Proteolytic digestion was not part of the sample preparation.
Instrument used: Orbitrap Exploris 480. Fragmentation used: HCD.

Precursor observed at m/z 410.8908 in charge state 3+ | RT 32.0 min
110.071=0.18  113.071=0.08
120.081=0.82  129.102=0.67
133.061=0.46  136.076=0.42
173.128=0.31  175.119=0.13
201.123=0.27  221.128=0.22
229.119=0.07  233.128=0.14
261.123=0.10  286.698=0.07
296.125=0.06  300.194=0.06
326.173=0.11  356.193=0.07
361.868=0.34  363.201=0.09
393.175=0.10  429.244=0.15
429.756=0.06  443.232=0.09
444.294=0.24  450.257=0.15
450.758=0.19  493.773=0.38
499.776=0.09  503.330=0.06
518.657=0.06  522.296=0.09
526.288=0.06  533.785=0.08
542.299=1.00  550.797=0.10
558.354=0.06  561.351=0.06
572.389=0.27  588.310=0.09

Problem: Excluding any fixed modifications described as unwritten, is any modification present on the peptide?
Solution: No reportable modification.

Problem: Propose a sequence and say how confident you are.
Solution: FPERIPQTSR
How sure: 0.99

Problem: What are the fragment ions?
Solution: 542.299 y9^2 | 120.081 immonium F | 493.773 y8^2 | 361.868 y9^3 | 175.119 y1 | 588.310 y5 | 363.201 y3 | 533.785 y9-NH3^2